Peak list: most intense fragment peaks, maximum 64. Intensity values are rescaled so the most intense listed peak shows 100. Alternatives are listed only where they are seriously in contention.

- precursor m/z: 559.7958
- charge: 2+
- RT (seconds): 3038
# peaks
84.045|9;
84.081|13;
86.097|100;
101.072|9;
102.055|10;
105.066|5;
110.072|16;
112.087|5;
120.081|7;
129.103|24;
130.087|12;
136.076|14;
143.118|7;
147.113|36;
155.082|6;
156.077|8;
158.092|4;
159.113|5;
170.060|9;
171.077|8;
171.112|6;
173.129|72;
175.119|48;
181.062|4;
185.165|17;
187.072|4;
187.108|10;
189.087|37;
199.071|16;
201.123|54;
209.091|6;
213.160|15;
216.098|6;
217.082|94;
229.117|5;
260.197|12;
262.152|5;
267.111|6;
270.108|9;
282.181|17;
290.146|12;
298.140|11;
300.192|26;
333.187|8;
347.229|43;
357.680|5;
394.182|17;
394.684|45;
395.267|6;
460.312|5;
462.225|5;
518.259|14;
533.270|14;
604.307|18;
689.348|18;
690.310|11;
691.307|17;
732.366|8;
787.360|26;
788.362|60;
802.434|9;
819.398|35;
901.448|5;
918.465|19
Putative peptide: SIVSQAAEASR
Estimated confidence: 0.99
Cleavages seen: 8 of 10
From protein: Spindle-defective protein 5 (spd-5, P91349)
Protein positions: 658-668
Observed mass: 1117.577 Da
Fragment annotation:
84.045: imm. E-18
86.097: imm. L/I
101.072: imm. Q
102.055: imm. E
112.087: imm. R-17
158.092: y1-17
173.129: a2
175.119: y1
201.123: b2
262.152: y2
282.181: b3-18
300.192: b3
333.187: y3
357.680: y7-18^2+
533.270: y5
604.307: y6
732.366: y7
819.398: y8
901.448: y9-17
918.465: y9

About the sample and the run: Species listed for the study: Caenorhabditis elegans and Homo sapiens. The protease here was trypsin. Instrument: Q Exactive HF; fragmentation: HCD.